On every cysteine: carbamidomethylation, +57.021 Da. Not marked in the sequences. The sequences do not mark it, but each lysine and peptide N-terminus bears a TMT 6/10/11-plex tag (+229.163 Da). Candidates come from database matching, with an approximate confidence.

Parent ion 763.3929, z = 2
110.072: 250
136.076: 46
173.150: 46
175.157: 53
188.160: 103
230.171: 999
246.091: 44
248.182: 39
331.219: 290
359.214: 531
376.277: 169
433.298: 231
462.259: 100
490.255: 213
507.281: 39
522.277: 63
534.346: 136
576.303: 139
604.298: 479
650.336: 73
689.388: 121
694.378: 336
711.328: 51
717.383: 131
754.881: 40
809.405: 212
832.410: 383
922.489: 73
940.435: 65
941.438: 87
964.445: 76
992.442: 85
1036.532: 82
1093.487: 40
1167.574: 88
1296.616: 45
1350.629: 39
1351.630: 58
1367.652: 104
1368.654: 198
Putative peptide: EMNIN[Deamidated]CTGK [high]
Mass error: +2.0 ppm; Cleavages seen: 8 of 8; From protein: N-acetylated-alpha-linked acidic dipeptidase 2 (Naalad2, Q9CZR2); Measured neutral mass: 1524.771 Da; Order not fixed by the main ion series: none
Assignments:
110.072: 250 <unassigned>
136.076: 46 <unassigned>
173.150: 46 <unassigned>
175.157: 53 <unassigned>
188.160: 103 <unassigned>
230.171: 999 <tag ion>
246.091: 44 <internal-MN>
248.182: 39 <unassigned>
331.219: 290 <a1>
359.214: 531 <b1>
376.277: 169 <y1>
433.298: 231 <y2>
462.259: 100 <a2>
490.255: 213 <b2>
507.281: 39 <unassigned>
522.277: 63 <unassigned>
534.346: 136 <y3>
576.303: 139 <a3>
604.298: 479 <b3>
650.336: 73 <unassigned>
689.388: 121 <a4>
694.378: 336 <y4>
711.328: 51 <unassigned>
717.383: 131 <b4>
754.881: 40 <precursor-NH3^2+>
809.405: 212 <y5>
832.410: 383 <b5>
922.489: 73 <y6>
940.435: 65 <unassigned>
941.438: 87 <unassigned>
964.445: 76 <a6>
992.442: 85 <b6>
1036.532: 82 <y7>
1093.487: 40 <b7>
1167.574: 88 <y8>
1296.616: 45 <unassigned>
1350.629: 39 <unassigned>
1351.630: 58 <unassigned>
1367.652: 104 <unassigned>
1368.654: 198 <unassigned>

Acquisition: Source organism: Mus musculus. Recorded for this sample: strain: C57BL/6J; material: pancreatic islets.